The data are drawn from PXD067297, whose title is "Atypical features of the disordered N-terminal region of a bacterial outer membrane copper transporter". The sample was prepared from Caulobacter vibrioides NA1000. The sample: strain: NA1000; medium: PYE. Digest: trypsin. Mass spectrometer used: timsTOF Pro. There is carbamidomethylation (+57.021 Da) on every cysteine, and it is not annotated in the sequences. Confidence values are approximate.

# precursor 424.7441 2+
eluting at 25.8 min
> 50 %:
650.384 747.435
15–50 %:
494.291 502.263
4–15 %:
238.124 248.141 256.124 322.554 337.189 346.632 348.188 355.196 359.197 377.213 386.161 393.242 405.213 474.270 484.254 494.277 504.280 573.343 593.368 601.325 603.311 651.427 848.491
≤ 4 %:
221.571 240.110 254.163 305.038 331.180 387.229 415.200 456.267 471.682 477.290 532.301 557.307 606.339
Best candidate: TPGVTFVK
P(correct): 99%
Modifications: none
Formula: C40H65N9O11
Bond coverage: 5 of 7
Protein's organism: Caulobacter vibrioides
Explained peaks:
650.384	y6
747.435	y7
494.291	y4
502.263	internal PGVTF
593.368	y5
337.189	b4-H2O
348.188	internal VTF
355.196	b4
603.311	b6
405.213	internal GVTF